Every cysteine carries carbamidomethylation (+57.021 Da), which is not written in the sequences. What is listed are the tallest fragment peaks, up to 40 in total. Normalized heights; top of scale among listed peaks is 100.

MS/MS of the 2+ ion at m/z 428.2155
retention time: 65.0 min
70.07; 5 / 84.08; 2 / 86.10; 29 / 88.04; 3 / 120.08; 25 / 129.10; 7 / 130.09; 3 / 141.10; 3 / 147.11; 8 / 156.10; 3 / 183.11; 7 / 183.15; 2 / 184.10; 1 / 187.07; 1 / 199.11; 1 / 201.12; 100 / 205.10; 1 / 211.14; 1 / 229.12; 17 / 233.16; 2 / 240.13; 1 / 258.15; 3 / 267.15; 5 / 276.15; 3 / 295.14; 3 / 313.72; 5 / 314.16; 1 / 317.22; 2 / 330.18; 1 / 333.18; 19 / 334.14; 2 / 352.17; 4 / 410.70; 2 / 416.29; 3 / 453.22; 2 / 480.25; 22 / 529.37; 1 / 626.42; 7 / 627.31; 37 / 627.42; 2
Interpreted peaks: 147.11 = y1, 276.15 = y2, 333.18 = y3, 480.25 = y4, 627.31 = y5, 314.16 = y5 2+, 229.12 = b2, 129.10 = y1-H2O, 130.09 = y1-NH3, 258.15 = y2-H2O, 88.04 = a1, 201.12 = a2, 187.07 = int. GE, 205.10 = int. FG, 267.15 = int. FF-CO, 295.14 = int. FF, 334.14 = int. FGE, 352.17 = int. FFG, 84.08 = imm. K-NH3, 86.10 = imm. L/I, 120.08 = imm. F
Top hit: DLFFGEK, near certain, 99%
PTMs: none; Monoisotopic mass: 854.4174 Da; Precursor mass error: -1.1 ppm; Matched intensity: 85%; Backbone bonds with an ion: 5 of 6; Observed mass: 854.416 Da
Probable second peptide in the scan: IDPLVGLK/2 at m/z 427.77, with 317.22 = y3, 416.29 = y4, 529.37 = y5, 626.42 = y6

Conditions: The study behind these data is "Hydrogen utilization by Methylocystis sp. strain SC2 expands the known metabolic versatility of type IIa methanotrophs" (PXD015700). organism=Methylocystis hydrogenophila. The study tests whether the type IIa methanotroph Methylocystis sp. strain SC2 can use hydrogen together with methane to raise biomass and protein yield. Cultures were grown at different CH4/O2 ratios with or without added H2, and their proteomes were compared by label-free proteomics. Experimental condition: strain: SC2; material: cells. Protein digestion was performed with trypsin. Tandem mass spectra were obtained on Q Exactive.